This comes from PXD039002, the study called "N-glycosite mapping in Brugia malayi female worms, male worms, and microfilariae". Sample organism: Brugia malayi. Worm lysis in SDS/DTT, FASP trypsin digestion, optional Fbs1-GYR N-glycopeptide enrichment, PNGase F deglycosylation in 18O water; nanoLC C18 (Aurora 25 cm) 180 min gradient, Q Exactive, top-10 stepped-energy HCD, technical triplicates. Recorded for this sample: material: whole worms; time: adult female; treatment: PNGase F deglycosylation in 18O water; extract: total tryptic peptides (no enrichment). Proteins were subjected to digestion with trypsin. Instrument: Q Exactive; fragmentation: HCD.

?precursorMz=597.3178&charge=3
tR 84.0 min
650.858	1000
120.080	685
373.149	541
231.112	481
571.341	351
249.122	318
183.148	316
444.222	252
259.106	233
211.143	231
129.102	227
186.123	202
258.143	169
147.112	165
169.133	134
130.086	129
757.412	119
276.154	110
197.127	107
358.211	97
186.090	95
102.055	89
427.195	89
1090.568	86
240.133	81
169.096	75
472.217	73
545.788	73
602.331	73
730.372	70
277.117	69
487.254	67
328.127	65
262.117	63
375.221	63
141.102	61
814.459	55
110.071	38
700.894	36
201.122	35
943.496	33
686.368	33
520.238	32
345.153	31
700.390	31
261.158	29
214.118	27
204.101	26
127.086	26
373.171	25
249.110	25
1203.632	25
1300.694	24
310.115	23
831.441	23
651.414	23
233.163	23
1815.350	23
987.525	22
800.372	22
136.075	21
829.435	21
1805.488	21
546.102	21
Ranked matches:
1. EFNVPLFEKDPVVEK (confidence 99%)
Modifications: none | Precursor error: +1.0 ppm | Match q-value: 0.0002 | Order not fixed by the main ion series: E1-F2, P11-V12
Fragment assignments:
650.858	1000 (y11++)
120.080	685 (imm. F)
373.149	541 (b3-H2O)
231.112	481 (n/a)
571.341	351 (y5)
249.122	318 (a2)
183.148	316 (internal PL-CO)
444.222	252 (n/a)
259.106	233 (b2-H2O)
211.143	231 (internal PL)
129.102	227 (y1-H2O)
186.123	202 (internal NV-CO)
258.143	169 (y2-H2O)
147.112	165 (y1)
169.133	134 (internal VP-CO)
130.086	129 (y1-NH3)
757.412	119 (y13++)
276.154	110 (y2)
197.127	107 (internal VP)
358.211	97 (internal PLF)
186.090	95 (n/a)
102.055	89 (a1)
427.195	89 (n/a)
1090.568	86 (y9)
240.133	81 (n/a)
169.096	75 (n/a)
472.217	73 (b4-H2O)
545.788	73 (y9++)
602.331	73 (y10++)
730.372	70 (internal PLFEKD)
277.117	69 (b2)
487.254	67 (internal PLFE)
328.127	65 (n/a)
262.117	63 (internal FN)
375.221	63 (y3)
141.102	61 (n/a)
814.459	55 (y7)
110.071	38 (n/a)
700.894	36 (y12++ 13C)
201.122	35 (n/a)
943.496	33 (y8)
686.368	33 (y6)
520.238	32 (internal FEKD)
345.153	31 (n/a)
700.390	31 (y12++)
261.158	29 (internal LF)
214.118	27 (internal NV)
204.101	26 (n/a)
127.086	26 (n/a)
373.171	25 (internal EKD)
249.110	25 (n/a)
1203.632	25 (n/a)
1300.694	24 (y11)
310.115	23 (n/a)
831.441	23 (n/a)
651.414	23 (n/a)
233.163	23 (internal LF-CO)
1815.350	23 (n/a)
987.525	22 (n/a)
800.372	22 (n/a)
136.075	21 (n/a)
829.435	21 (n/a)
1805.488	21 (n/a)
546.102	21 (n/a)